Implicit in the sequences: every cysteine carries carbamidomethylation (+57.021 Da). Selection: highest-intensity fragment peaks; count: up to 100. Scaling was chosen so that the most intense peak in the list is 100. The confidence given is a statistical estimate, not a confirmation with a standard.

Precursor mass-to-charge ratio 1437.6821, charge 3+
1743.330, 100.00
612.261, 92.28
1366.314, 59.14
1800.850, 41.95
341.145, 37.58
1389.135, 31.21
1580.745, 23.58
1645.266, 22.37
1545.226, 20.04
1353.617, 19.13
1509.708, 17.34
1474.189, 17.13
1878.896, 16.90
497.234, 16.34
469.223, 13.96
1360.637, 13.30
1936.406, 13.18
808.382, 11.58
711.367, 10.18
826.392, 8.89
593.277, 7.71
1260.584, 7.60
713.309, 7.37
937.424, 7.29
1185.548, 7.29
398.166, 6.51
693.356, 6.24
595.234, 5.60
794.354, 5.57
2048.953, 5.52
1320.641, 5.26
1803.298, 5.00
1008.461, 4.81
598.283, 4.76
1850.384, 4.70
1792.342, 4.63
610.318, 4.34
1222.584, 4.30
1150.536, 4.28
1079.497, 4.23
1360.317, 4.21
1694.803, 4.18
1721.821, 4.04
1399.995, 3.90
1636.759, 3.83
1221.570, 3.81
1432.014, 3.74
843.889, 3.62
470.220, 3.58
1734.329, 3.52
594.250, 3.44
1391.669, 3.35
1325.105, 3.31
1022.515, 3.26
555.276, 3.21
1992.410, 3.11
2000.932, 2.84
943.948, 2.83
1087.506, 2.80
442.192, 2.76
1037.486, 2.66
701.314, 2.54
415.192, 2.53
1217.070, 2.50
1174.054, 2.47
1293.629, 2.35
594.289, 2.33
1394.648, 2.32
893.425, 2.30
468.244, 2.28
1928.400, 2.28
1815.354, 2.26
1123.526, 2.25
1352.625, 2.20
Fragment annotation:
PQD internal 341.15
PQDG internal 398.17
TPQD internal 442.19
PVEAA internal 468.24
y3 469.22
PQDGV internal 497.23
b5 555.28
y9++ 593.28
b6-H2O 594.29
PQDGVD internal 612.26
b7-H2O 693.36
y11++ 701.31
b7 711.37
y12++ 794.35
b8-H2O 808.38
b8 826.39
y13++ 843.89
y14++ 893.43
y15++ 943.95
b10 1022.52
y17++ 1087.51
y9 1185.55
y20++ 1217.07
b12 1222.58
y21++ 1260.58
b13 1293.63
y22++ 1325.11
y23++ 1353.62
y38+++ 1366.31
y24++ 1389.14
y39+++ 1400.00
p-NH3+++ 1432.01
y26++ 1474.19
y27++ 1509.71
y28++ 1545.23
y29++ 1580.75
y30-NH3++ 1636.76
y30++ 1645.27
y31++ 1694.80
y32-H2O++ 1734.33
y32++ 1743.33
y33++ 1800.85
y34++ 1850.38
b20 1878.90
y36++ 1936.41
y38++ 2048.95
Possible sequences: {"ITPQDGVDPVEAAAAVAGESSTATWTVVWTDRLTACDMYR": "confident"}
Modifications: only the fixed ones
Formula: C186H288N50O64S2
Calculated monoisotopic mass: 4310.0260 Da
Mass error: -0.4 ppm
Cleavages seen: 26 of 39
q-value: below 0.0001

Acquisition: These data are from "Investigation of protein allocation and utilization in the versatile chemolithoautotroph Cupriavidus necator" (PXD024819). The analysed material came from Cupriavidus necator H16. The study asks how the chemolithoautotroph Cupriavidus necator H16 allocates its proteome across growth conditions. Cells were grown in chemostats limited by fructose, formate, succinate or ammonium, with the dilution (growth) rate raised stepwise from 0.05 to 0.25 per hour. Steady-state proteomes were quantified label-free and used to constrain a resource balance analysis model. The digesting enzyme was trypsin. Spectra were recorded on Q Exactive HF using HCD fragmentation.